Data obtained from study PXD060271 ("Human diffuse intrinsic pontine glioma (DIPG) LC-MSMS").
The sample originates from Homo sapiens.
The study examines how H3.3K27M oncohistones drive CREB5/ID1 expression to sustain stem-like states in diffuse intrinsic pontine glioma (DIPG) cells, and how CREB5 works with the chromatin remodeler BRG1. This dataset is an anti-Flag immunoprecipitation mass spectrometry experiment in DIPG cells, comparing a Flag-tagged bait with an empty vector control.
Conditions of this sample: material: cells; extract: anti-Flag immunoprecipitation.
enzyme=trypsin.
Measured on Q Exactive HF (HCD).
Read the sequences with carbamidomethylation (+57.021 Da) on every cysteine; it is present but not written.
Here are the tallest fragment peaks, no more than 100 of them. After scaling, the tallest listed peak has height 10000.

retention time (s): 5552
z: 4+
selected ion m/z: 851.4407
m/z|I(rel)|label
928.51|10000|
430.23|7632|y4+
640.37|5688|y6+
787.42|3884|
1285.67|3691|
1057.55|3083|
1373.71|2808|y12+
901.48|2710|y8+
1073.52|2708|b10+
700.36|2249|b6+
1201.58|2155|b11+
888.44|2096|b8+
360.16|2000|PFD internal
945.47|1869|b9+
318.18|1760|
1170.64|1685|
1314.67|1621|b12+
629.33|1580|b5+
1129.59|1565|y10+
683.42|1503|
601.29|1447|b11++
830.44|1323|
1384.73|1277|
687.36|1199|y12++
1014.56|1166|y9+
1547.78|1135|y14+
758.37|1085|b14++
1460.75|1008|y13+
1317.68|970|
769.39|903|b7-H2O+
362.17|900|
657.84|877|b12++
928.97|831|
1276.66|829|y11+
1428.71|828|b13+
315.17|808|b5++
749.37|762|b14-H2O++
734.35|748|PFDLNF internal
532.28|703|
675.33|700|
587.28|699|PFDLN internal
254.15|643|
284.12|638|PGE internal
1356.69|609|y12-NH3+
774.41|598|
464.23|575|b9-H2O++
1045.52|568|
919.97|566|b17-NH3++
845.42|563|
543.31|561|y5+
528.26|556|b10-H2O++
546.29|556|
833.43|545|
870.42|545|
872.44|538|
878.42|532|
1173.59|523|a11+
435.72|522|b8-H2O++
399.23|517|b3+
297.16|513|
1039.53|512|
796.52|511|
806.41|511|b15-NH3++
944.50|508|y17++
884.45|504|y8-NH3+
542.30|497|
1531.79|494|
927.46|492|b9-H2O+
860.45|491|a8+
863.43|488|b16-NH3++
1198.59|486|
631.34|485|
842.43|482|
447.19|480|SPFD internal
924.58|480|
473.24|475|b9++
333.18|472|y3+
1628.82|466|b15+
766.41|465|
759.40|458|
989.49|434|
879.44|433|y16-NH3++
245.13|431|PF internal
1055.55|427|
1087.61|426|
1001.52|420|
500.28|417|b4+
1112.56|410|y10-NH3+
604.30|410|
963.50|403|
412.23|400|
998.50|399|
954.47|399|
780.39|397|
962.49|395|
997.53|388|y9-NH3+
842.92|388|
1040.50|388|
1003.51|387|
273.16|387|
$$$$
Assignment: RLETEASTGQQLNSLNLSSPFDLNFPLPGEK (prob. 99%)
Modified residues: none | Chemical formula: C149H236N40O51 | Share of listed intensity explained: 56% | Bonds covered: 23 of 30 | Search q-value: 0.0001 | From protein: Mini-chromosome maintenance complex-binding protein (MCMBP, Q9BTE3) | Species: Homo sapiens | Neutral mass: 3401.734 Da | Order not fixed by the main ion series: R1-E3, S7-T8, N16-L17, N24-F25, G29-K31